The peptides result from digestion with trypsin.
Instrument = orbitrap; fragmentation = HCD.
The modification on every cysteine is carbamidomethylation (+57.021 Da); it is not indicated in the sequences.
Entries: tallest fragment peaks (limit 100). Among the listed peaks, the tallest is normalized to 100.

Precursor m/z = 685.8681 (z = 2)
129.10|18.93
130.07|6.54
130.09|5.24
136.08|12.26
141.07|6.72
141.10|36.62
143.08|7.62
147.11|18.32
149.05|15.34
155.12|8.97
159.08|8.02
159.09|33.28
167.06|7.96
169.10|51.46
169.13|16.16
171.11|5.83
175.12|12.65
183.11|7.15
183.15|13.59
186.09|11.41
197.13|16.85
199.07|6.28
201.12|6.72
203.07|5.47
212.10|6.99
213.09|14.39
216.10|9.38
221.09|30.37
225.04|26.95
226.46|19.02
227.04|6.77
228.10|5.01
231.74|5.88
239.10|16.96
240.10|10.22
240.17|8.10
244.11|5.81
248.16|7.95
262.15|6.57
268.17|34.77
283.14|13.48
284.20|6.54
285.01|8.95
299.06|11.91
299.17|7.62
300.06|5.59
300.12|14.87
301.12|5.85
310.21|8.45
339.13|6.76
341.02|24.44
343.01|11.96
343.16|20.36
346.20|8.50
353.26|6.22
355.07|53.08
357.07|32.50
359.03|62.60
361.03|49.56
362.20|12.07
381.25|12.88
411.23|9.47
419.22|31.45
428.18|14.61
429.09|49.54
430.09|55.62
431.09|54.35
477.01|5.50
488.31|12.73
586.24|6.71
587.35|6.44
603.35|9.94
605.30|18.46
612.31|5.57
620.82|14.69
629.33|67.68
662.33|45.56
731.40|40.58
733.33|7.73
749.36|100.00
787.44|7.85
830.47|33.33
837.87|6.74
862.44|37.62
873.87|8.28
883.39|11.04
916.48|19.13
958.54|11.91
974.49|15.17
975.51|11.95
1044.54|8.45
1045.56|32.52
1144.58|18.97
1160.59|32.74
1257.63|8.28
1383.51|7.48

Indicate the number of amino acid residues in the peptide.
12 amino acid residues.

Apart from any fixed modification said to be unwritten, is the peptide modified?
No, there is none to report.

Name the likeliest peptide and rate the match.
LPDSQVQDILSR
Probability: 0.99
Also possible: -

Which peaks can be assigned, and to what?
175.12 (y1), 262.15 (y2), 488.31 (y4), 603.35 (y5), 731.40 (y6), 830.47 (y7), 958.54 (y8), 1045.56 (y9), 1160.59 (y10), 1257.63 (y11), 629.33 (y11 2+), 620.82 (y11-NH3 2+), 183.15 (a2)
Likely interfering peptide: LNDLEEALQQAK, charge 2, m/z 686.36; its peaks: 147.11 (y1), 343.16 (b3), 587.35 (y5), 787.44 (y7), 916.48 (y8), 1144.58 (y10)